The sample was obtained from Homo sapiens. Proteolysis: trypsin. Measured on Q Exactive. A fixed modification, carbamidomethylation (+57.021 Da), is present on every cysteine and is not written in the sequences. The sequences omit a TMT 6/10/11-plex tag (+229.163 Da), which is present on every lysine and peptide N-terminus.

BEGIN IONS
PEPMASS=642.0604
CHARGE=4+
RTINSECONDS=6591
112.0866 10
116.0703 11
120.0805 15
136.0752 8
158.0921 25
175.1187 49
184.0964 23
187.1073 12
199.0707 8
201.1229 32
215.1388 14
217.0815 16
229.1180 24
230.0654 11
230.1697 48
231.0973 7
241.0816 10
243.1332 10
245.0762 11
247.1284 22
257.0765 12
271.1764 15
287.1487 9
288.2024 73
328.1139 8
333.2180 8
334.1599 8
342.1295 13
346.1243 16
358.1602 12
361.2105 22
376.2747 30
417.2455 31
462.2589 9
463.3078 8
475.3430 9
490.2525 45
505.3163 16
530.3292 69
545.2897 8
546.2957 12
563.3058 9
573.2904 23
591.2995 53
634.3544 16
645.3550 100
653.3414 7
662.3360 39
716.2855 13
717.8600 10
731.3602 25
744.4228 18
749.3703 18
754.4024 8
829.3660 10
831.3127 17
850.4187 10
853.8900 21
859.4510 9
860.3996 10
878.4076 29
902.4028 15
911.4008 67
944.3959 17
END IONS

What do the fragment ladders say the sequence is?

The precursor m/z of 642.0604 at charge 4+ translates to a neutral mass of 2564.212 Da.

Here is the y series, read from the C-terminus and starting from water plus a proton (19.018):
y1 175.1187: +156.1009 = R
y2 288.2024: +113.0837 = L/I
y3 417.2455: +129.0431 = E
y4 530.3292: +113.0837 = L/I
y5 645.3550: +115.0258 = D
y6 744.4228: +99.0678 = V
y7 859.4510: +115.0282 = D
MH+ exceeds the last y ion by 1705.77, corresponding to residues left unassigned

b ions read from the N-terminal end; the starting point is a proton (1.007):
b1 361.2105: +360.2032 = M with the terminal +229.16
b2 490.2525: +129.0420 = E
b3 591.2995: +101.0470 = T
b4 662.3360: +71.0365 = A
b5 749.3703: +87.0343 = S
b6 878.4076: +129.0373 = E

Given the precursor mass, the b ion at 878.4076 and the y ion at 859.4510 break bonds that are 828.37 apart: residues left unassigned

Result: METASE[gap 828.37]DVDLELR, incomplete where a mass is shown. L stands for leucine or isoleucine, which have the same mass.

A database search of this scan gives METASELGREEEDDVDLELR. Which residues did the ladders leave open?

LGREEED accounts for the 828.37 gap (calc. 828.361).
Calculated mass 2564.211 Da; observed 2564.212 Da.

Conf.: firm, 99%
Marked peaks: R-NH3 immonium 112.09; y1-NH3 158.09; y1 175.12; internal-SE-H2O 199.07; internal-DL-CO 201.12; internal-EL-CO 215.14; internal-SE 217.08; internal-DL 229.12; cleaved tag 230.17; internal-ET 231.10; internal-EL 243.13; internal-ED 245.08; y2-NH3 271.18; y2 288.20; a1 333.22; internal-DLE 358.16; b1 361.21; y3 417.25; a2 462.26; b2 490.25; y4 530.33; a3 563.31; b3-H2O 573.29; b3 591.30; y5 645.36; b4 662.34; b5-H2O 731.36; y6 744.42; b5 749.37; a6 850.42; b13++ 853.89; y7 859.45; b6-H2O 860.40; b6 878.41; b14-H2O++ 902.40; b14++ 911.40